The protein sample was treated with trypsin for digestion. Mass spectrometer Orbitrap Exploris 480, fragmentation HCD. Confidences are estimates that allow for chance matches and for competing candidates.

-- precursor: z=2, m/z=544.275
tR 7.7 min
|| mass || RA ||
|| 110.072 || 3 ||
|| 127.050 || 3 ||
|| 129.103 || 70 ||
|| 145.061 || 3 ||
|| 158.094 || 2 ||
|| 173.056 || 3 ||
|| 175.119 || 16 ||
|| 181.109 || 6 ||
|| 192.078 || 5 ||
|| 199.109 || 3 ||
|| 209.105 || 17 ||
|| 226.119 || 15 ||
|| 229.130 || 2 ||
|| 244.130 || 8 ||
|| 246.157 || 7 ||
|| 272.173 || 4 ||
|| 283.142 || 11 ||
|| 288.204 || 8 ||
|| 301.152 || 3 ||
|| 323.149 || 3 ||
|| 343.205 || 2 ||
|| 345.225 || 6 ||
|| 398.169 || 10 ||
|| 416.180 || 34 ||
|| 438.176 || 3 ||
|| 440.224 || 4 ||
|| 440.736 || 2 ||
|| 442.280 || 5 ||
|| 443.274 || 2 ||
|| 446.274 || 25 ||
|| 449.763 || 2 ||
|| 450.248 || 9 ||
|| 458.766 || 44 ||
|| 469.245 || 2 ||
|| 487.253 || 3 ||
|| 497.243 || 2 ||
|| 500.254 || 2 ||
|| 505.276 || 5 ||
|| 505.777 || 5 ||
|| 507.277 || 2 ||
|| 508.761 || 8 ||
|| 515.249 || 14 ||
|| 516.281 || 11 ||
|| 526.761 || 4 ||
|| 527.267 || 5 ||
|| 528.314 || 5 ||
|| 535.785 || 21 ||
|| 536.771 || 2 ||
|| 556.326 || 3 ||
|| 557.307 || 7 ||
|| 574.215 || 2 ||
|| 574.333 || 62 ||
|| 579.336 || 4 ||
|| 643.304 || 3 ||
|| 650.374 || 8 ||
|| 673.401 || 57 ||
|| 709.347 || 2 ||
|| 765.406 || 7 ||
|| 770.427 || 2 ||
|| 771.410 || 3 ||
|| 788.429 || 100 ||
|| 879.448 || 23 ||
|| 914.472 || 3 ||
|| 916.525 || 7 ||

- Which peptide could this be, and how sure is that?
  AHNDAHGLPR
Match confidence: 0.99
Other contenders: -

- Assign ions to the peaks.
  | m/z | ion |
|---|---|
| 110.072 | H immonium |
| 158.094 | y1-NH3+ |
| 175.119 | y1+ |
| 181.109 | a2+ |
| 209.105 | b2+ |
| 272.173 | y2+ |
| 323.149 | b3+ |
| 438.176 | b4+ |
| 440.224 | y8++ |
| 442.280 | y4+ |
| 508.761 | y9++ |
| 579.336 | y5+ |
| 650.374 | y6+ |
| 765.406 | y7+ |
| 879.448 | y8+ |

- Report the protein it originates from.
  HD/PDEase domain-containing protein (SAMN02745219_00602, A0A1M6C5E8, Desulfofundulus thermosubterraneus), residues 88 to 97.

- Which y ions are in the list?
  y1, y2, y4, y5, y6, y7, y8 and y9.